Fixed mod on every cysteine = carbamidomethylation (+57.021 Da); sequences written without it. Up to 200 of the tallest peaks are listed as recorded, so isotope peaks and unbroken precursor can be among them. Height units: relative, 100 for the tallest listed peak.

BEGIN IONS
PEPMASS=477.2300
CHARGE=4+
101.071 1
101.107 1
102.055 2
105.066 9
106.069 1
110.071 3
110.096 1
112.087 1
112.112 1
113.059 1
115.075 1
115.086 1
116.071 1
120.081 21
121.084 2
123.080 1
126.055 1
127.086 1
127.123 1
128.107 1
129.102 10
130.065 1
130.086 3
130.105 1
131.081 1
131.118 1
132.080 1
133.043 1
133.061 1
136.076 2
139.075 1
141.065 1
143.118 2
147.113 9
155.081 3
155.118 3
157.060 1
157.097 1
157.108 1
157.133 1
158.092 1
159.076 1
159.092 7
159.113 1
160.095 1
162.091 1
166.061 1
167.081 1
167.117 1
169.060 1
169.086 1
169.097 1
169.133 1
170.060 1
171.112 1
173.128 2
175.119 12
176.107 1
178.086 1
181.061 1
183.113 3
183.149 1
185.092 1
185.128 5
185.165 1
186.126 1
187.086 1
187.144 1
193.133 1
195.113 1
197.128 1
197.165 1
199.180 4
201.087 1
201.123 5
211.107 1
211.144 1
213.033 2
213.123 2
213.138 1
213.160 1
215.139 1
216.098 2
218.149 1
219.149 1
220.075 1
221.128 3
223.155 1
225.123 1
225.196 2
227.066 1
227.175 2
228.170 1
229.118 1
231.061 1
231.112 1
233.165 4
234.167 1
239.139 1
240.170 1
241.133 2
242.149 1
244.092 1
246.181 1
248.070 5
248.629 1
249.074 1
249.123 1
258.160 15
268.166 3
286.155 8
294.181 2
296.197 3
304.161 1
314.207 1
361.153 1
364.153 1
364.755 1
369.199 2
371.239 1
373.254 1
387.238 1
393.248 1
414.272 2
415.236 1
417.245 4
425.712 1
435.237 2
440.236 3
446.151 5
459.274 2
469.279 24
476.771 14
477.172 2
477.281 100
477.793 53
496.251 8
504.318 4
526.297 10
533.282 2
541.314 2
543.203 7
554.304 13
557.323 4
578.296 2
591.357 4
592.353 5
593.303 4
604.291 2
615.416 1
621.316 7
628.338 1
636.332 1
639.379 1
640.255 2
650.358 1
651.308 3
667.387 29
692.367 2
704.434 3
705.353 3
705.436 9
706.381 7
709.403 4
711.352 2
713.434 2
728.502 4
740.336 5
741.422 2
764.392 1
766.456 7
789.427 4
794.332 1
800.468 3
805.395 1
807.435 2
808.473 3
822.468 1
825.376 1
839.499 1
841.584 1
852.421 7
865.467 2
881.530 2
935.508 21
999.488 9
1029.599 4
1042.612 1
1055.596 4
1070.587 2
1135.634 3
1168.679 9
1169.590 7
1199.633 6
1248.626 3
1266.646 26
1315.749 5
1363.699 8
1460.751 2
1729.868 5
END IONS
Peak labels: 175.119 y1 | 369.199 y3 | 440.236 y4 | 705.353 y6 | 852.421 y7 | 999.488 y8 | 1169.590 y10 | 1266.646 y11 | 1363.699 y12 | 1460.751 y13 | 216.098 b2 | 446.151 b4 | 543.203 b5 | 640.255 b6 | 794.332 b8 | 157.108 y1-H2O | 158.092 y1-NH3 | 268.166 PGL internal | 415.236 PGLF internal | 101.071 Q immonium | 110.071 H immonium | 112.087 R-NH3 immonium | 120.081 F immonium | 121.084 F immonium isotope
Rank 1: SQDDPPPGLFFQHAGHR
Estimated probability: 0.99
Other candidates: none
Elemental formula: C85H120N26O25
Error: -0.5 ppm
Share of listed intensity explained: 17%
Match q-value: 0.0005

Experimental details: The specimen is from Nicotiana benthamiana. Sample conditions: material: leaf nuclear fractions and isolated Cajal bodies; extract: fluorescence-activated sorted nuclei and particles, crosslink reversed; method: label-free, Orbitrap Exploris 480, top20 HCD; pooled peak list. Enzymatic digestion was performed using trypsin. These are deconvoluted peaks, so an ion of higher charge, the precursor included, can appear at its 1+ m/z.